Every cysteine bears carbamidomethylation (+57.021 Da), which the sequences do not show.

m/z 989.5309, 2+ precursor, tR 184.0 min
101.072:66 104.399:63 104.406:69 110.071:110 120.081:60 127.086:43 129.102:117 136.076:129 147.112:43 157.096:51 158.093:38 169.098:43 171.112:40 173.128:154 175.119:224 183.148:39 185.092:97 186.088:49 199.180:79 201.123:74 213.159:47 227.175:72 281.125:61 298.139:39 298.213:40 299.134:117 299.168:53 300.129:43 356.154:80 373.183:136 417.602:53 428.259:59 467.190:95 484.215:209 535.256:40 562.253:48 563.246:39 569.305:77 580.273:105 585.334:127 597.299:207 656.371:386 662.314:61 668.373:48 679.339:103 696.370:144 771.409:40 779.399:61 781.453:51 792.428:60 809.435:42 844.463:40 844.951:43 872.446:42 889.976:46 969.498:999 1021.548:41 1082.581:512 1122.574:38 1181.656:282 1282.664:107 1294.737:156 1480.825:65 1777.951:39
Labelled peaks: 175.119 = y1, 585.334 = y5, 656.371 = y6, 872.446 = y8, 969.498 = y9, 1082.581 = y10, 1181.656 = y11, 1294.737 = y12, 1777.951 = y17, 201.123 = b2, 158.093 = y1-NH3, 779.399 = b8-H2O, 173.128 = a2, 157.096 = internal PS-CO, 169.098 = internal AP, 185.092 = internal PS, 186.088 = internal GQ, 213.159 = internal LV, 281.125 = internal PSN-H2O, 299.134 = internal PSN, 300.129 = internal NGQ, 356.154 = internal PSNG, 484.215 = internal PSNGQ, 597.299 = internal PSNGQL, 101.072 = imm(Q)
Top hit: TVPSNGQLVLPTDAPALER, probability 99%
Elemental formula: C86H144N24O29
Calculated mass: 1977.0531 Da
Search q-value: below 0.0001
Protein's organism: Bordetella bronchiseptica
Neutral mass: 1977.047 Da
Residues the ladder does not order: T1-V2, P3-Q7, T12-D13, P15-E18

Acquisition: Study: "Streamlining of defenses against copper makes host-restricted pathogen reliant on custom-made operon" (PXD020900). Sample origin: Bordetella bronchiseptica. Conditions of this sample: material: cells; medium: Stainer-Scholte medium. Cleavage enzyme: trypsin. The instrument used was Q Exactive.